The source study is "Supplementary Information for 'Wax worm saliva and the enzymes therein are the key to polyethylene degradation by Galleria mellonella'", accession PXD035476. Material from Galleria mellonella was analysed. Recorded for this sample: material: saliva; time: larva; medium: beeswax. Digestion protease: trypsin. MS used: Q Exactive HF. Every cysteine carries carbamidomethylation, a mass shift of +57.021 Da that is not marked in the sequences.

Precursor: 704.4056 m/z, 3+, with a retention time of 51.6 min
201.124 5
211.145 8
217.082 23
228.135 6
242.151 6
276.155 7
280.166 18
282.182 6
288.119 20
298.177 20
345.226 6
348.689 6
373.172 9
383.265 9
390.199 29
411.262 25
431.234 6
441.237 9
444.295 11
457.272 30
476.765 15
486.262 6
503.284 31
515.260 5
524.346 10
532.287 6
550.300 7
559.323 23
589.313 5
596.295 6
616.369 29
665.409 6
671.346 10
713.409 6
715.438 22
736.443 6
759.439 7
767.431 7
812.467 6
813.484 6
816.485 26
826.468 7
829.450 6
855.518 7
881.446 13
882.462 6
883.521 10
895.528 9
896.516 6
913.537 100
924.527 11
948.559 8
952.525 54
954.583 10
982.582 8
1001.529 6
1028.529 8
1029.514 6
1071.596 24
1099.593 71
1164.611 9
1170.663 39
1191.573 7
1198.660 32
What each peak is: internal TV = 201.124, internal PL = 211.145, b2 = 217.082, internal VQ = 228.135, y2 = 276.155, internal VPT-H2O = 280.166, internal PLA = 282.182, b3 = 288.119, internal VPT = 298.177, y3-NH3 = 373.172, y3 = 390.199, internal PTVI = 411.262, y8 2+ = 457.272, b9 2+ = 476.765, y4-NH3 = 486.262, y4 = 503.284, internal PTVII = 524.346, b10 2+ = 550.300, y5 = 616.369, b6 = 671.346, y6 = 715.438, y7 = 816.485, y8-H2O = 895.528, y8-NH3 = 896.516, y8 = 913.537, a9 = 924.527, b9 = 952.525, a10 = 1071.596, b10 = 1099.593, a11 = 1170.663, b11 = 1198.660
Proposed peptide: TDAVQRPLAFVPTVIINEK - 0.99
Theoretical neutral mass: 2110.1786 Da
Error: +7.7 ppm
Bonds covered: 12 of 18
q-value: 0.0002
Neutral mass: 2110.195 Da
Order taken from the database: T1-D2, V4-R6, P7-A9, E18-K19